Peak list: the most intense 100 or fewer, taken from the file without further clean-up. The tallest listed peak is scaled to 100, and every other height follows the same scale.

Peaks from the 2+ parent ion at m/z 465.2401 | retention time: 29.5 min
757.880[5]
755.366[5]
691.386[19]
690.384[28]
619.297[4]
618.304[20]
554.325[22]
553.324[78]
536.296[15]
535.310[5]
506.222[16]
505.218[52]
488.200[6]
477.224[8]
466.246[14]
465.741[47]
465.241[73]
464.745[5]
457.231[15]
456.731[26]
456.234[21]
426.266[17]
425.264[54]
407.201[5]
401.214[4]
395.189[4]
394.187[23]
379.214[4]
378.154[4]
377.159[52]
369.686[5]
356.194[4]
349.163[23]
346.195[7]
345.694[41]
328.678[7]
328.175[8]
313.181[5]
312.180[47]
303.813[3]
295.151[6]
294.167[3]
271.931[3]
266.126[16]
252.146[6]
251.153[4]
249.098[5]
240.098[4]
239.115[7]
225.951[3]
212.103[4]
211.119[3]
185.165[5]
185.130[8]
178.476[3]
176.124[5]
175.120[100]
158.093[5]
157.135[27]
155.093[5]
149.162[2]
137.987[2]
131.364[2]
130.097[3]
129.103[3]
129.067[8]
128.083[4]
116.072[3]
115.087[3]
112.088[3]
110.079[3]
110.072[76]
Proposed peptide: (pyro)-QQHQIHR
Probability correct: 0.95
Close rivals: n/a
Molecular formula: C39H60N16O11
Backbone bonds with an ion: 5 of 6
Source protein: Nuclear receptor coactivator 5 (NCOA5, Q9HCD5)
Protein positions: 258-264
Measured neutral mass: 928.466 Da
Order not shown by the fragments: Q1-Q2
Peaks accounted for:
y1+ 175.120
y2+ 312.180
y3+ 425.264
y4+ 553.324
y5+ 690.384
y5++ 345.694
b2+ 240.098
b3+ 377.159
b4+ 505.218
b5+ 618.304
b6+ 755.366
y1-NH3+ 158.093
y2-H2O+ 294.167
y2-NH3+ 295.151
y4-H2O+ 535.310
y4-NH3+ 536.296
y6-NH3++ 401.214
a2+ 212.103
a3+ 349.163
a4+ 477.224
precursor-H2O++ 456.234
precursor-NH3++ 456.731
precursor++ 465.241
int. IH 251.153
int. QH 266.126
int. HQI 379.214
int. QHQ 394.187
immonium H 110.072
immonium R-NH3 112.088
y1+ M+1 176.124
y2+ M+1 313.181
y5++ M+1 346.195
int. QHQ M+1 395.189
y3+ M+1 426.266
precursor-NH3++ M+1 457.231
precursor++ M+1 465.741
precursor++ M+2 466.246
b4+ M+1 506.222
y4+ M+1 554.325
y5+ M+1 691.386

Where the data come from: The sample material stems from Homo sapiens. Tandem mass spectra were obtained by HCD.